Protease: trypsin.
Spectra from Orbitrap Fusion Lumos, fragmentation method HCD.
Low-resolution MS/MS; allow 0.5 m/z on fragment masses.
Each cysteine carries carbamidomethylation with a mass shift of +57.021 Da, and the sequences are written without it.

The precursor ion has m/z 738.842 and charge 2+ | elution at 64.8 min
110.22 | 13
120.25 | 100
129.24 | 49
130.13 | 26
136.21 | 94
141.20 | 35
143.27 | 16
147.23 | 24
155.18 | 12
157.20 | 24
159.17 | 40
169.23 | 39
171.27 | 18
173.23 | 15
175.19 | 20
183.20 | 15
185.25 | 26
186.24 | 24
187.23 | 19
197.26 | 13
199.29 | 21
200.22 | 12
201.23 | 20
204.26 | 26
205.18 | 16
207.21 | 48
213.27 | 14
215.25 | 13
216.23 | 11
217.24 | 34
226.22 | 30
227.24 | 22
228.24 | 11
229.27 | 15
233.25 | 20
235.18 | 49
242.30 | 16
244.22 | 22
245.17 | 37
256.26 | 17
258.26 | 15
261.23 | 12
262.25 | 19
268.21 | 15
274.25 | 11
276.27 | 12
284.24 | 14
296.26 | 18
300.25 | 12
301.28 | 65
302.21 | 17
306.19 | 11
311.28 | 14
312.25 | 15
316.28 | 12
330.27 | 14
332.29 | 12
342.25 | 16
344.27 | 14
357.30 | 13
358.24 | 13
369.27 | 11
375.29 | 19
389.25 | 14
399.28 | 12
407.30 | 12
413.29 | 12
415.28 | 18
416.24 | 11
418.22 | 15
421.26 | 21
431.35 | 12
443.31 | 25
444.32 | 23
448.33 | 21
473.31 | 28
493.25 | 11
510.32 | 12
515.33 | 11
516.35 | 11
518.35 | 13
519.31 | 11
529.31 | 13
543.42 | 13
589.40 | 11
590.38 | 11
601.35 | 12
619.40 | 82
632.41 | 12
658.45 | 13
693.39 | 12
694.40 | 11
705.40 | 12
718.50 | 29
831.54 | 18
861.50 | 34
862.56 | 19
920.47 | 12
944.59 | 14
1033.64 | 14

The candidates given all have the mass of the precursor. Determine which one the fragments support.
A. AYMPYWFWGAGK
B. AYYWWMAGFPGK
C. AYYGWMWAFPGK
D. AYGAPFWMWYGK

Option C: AYYGWMWAFPGK.

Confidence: near certain
Fragment matches: {"120.25": "Imm-F", "129.24": "y1-H2O", "136.21": "Imm-Y", "147.23": "y1", "159.17": "Imm-W", "204.26": "y2", "207.21": "a2", "217.24": "b2-H2O", "235.18": "b2", "301.28": "y3", "448.33": "y4", "705.40": "y6"}